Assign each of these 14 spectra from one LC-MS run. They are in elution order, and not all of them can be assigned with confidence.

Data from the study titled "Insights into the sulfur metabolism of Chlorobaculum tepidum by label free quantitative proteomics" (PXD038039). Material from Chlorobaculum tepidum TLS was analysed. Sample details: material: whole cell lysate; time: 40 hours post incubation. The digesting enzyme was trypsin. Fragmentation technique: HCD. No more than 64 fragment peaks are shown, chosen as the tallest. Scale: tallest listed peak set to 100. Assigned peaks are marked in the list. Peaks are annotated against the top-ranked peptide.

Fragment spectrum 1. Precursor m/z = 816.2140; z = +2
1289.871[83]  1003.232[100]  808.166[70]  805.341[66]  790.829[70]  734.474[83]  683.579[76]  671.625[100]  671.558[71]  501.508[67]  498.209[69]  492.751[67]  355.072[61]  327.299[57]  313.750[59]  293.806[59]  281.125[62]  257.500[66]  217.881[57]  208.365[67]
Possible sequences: unassigned

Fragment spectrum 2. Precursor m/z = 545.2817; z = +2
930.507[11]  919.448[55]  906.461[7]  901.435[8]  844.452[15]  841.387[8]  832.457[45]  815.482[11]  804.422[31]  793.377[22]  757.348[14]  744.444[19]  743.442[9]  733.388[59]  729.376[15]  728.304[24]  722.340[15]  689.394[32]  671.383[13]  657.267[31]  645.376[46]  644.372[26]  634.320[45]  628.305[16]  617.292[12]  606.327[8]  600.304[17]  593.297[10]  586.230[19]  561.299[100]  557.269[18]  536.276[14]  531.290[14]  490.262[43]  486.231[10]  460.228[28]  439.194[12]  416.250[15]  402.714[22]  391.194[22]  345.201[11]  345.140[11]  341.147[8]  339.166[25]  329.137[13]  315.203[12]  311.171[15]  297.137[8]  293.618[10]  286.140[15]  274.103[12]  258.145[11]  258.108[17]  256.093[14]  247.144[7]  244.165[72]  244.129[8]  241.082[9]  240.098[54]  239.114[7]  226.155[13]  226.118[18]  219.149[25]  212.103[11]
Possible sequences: no peptide assigned
Several fragments fit a peptide of similar m/z: THEAM(+15.99)AALAETM(+15.99)TPK/3 at m/z 545.26, with 239.114 is b2; 244.165 is y2; 439.194 is b4; 586.230 is b5; 593.297 is y5; 657.267 is b6; 722.340 is y6; 728.304 is b7; 793.377 is y7; 841.387 is b8; 906.461 is y8

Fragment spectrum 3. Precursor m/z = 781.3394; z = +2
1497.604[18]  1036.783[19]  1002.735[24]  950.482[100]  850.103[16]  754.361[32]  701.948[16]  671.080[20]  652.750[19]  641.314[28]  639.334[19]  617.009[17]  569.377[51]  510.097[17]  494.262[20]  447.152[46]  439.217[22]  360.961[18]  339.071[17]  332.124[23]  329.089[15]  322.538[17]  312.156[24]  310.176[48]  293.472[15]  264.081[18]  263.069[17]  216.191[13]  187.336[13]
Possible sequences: none found

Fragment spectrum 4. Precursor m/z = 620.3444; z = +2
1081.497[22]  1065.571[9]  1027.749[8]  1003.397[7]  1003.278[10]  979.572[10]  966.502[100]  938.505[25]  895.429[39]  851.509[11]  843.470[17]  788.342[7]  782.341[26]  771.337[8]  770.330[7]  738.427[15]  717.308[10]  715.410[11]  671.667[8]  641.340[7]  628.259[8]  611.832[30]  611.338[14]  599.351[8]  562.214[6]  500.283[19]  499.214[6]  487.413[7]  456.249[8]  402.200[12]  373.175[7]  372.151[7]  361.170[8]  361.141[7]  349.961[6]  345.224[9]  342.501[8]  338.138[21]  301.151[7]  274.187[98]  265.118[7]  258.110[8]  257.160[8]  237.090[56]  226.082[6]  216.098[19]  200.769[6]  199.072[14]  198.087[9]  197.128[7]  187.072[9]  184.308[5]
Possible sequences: no peptide assigned

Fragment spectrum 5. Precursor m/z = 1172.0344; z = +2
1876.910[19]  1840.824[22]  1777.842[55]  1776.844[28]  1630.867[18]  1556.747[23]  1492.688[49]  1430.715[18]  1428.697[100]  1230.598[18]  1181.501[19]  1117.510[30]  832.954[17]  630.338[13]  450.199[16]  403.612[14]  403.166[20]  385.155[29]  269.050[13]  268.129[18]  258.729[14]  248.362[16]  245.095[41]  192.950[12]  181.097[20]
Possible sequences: unidentified

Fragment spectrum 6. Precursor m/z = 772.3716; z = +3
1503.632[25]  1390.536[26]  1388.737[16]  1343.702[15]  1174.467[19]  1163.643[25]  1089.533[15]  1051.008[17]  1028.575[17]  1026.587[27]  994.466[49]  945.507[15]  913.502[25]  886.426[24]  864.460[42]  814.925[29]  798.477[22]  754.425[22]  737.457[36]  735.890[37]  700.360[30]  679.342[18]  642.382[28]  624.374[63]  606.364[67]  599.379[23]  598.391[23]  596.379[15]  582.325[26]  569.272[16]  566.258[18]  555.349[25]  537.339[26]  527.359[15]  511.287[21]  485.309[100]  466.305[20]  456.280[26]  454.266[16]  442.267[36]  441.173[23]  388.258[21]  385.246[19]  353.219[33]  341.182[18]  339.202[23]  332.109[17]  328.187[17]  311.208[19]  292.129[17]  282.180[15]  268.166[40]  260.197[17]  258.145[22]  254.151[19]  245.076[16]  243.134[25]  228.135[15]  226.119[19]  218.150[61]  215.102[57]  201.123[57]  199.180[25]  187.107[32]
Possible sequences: not identified

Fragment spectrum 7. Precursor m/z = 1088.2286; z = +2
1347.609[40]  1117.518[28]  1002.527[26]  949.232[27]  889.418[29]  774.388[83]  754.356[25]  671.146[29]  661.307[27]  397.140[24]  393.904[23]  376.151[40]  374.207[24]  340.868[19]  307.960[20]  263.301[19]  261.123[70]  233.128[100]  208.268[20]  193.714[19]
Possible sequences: unassigned
Several fragments fit a peptide of similar m/z: YDPYINVDPGTM(+15.99)SPYQHGEVYVTDDGAETDLDLGHYER/4 at m/z 1087.73, with 376.151 is b3; 661.307 is y5; 774.388 is y6; 889.418 is y7; 1347.609 is y11

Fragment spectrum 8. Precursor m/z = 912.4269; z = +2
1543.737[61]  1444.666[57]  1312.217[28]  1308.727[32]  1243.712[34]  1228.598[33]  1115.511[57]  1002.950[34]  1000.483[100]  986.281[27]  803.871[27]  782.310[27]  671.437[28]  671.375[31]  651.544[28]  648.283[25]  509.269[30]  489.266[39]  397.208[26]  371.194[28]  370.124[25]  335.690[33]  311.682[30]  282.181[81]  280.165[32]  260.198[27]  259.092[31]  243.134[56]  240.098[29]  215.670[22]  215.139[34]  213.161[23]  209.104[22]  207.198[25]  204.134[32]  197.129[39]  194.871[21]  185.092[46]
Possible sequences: not identified

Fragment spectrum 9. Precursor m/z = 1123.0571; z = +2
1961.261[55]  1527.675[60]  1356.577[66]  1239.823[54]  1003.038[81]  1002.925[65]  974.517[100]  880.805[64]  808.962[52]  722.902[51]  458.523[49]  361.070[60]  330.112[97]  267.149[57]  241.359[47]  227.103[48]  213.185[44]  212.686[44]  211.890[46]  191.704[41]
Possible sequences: no reliable match

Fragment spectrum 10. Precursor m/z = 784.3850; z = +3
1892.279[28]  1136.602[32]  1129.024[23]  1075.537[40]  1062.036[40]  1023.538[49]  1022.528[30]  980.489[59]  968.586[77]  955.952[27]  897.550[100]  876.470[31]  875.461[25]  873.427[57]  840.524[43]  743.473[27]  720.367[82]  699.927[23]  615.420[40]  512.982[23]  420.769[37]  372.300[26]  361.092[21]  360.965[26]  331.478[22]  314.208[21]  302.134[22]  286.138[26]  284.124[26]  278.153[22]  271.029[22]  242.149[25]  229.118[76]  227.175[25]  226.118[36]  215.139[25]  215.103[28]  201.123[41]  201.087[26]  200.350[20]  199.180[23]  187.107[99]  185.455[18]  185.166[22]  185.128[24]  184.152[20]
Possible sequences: no confident match

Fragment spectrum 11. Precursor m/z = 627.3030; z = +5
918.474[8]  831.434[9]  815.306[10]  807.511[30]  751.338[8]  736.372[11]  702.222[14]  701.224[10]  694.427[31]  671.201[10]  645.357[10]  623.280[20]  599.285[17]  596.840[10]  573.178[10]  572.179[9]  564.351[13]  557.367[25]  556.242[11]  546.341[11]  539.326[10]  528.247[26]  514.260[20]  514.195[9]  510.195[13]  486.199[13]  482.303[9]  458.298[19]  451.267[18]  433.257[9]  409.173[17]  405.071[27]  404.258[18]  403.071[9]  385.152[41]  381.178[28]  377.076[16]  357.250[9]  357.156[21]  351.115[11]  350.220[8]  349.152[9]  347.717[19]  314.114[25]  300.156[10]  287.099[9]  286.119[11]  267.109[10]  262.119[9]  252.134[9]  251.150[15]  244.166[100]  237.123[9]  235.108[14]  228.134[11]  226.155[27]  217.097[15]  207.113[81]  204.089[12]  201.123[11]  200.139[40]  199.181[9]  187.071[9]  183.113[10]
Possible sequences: no confident match

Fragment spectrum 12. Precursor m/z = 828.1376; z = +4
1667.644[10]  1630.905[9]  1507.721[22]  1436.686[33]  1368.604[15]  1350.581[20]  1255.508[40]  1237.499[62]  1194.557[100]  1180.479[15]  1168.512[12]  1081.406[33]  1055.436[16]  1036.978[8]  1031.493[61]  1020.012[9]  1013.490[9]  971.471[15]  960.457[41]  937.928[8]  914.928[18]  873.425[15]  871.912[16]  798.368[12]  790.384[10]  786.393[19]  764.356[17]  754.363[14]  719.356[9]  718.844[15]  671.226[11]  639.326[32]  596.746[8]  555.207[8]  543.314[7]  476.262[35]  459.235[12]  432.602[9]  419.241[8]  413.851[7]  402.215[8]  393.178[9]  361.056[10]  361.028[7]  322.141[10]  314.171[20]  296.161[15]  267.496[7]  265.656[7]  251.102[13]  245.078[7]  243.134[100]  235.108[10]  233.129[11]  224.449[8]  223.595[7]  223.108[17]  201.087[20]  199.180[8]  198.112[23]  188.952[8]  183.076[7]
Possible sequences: no confident match

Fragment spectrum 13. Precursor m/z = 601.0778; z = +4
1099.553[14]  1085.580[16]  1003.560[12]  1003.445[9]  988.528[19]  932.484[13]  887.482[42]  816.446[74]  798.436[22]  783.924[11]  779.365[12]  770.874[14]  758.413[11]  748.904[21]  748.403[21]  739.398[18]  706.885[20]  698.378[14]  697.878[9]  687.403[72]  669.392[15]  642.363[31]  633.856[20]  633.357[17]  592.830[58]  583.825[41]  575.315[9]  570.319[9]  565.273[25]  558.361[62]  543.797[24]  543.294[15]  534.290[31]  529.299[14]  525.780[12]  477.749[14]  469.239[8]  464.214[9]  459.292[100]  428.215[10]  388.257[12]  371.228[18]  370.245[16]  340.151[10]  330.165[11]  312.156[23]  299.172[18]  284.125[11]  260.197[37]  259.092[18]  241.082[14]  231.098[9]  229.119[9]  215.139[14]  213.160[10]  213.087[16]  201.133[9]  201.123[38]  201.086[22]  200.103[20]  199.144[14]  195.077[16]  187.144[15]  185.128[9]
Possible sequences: no confident match
Several fragments fit a peptide of similar m/z: QKKEELESIVVETAEEVAQLK/4 at m/z 600.83, with 260.197 is y2; 388.257 is y3; 459.292 is y4; 558.361 is y5; 687.403 is y6; 816.446 is y7; 887.482 is y8; 988.528 is y9; 1085.580 is b9

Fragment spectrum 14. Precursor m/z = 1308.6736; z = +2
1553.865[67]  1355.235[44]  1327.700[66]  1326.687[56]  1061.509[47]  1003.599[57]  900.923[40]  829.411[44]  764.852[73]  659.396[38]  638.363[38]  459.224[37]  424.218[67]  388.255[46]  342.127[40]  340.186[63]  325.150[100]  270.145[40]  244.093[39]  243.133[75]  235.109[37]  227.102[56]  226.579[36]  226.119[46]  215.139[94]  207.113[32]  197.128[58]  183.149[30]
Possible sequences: not identified